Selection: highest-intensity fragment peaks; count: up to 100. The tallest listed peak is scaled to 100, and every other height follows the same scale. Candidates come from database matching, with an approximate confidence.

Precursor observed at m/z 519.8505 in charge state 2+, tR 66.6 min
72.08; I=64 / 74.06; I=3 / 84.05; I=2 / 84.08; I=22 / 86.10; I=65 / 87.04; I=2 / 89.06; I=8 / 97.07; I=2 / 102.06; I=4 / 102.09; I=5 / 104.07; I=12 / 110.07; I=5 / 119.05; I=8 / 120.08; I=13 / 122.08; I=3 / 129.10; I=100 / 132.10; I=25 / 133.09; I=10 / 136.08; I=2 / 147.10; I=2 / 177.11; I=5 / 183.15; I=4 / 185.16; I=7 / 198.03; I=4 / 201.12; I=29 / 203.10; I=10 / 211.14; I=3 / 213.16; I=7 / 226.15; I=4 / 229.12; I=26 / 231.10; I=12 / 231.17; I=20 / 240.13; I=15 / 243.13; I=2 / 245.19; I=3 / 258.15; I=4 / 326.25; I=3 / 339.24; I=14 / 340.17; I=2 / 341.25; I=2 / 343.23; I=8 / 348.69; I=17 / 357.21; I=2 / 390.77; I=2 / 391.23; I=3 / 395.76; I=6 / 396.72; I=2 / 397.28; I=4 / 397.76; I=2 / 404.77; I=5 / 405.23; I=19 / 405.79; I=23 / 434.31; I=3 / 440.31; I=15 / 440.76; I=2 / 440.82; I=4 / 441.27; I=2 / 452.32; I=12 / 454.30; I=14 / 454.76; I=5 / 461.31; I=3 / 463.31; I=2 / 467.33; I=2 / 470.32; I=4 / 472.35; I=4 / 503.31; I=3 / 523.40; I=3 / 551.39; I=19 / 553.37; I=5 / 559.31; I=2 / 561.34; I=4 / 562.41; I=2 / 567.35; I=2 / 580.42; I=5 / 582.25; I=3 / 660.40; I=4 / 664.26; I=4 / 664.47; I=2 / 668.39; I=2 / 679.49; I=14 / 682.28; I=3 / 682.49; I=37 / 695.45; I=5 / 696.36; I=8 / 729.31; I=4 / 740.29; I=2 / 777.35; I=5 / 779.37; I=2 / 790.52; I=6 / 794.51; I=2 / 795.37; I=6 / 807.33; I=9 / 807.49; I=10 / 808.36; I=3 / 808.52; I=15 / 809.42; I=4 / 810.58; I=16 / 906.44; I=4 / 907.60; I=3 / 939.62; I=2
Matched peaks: imm. L/I (86.10); imm. V (72.08); y6 (682.49); a2 (201.12); b2 (229.12); y1 (132.10); y7++ (405.79); imm. K-NH3 (84.08); y2 (231.17); int. PLKLV (551.39); y7 (810.58); int. EK-H2O (240.13); b8++ (454.30); int. KPL (339.24); int. PLKL (452.32); y2-H2O (213.16); b7-H2O++ (395.76); b7-H2O (790.52); b6 (695.45); b7++ (404.77); y7-NH3++ (397.28); y8++ (470.32); int. PL-CO (183.15); imm. E (102.06); y4 (472.35); int. KP (226.15); int. EK (258.15); b8 (907.60); y8-H2O++ (461.31); int. PL (211.14); b3 (357.21); y8 (939.62); int. KPLK (467.33); int. KLV (341.25); imm. E-H2O (84.05); b5 (567.35)
Likeliest peptide: VEKPLKLVL - 99%
Modified residues: none; Share of listed intensity explained: 52%; Protein match: Bromodomain-containing protein 7 (BRD7, Q9NPI1); Residues: 19-27; Species: Homo sapiens; Measured neutral mass: 1037.686 Da; Order taken from the database: P4-L5

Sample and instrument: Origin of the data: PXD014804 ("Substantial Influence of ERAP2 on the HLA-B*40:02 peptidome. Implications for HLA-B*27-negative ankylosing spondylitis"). Species of origin: Homo sapiens. Sample conditions: strain: HMy2.C1R transfected with HLA-B*40:02; material: B lymphoblastoid cells; extract: HLA class I-bound peptides (W6/32 immunoaffinity, acid elution). Protease treatment was omitted before the peptides were measured. Instrument: Q Exactive; fragmentation: HCD.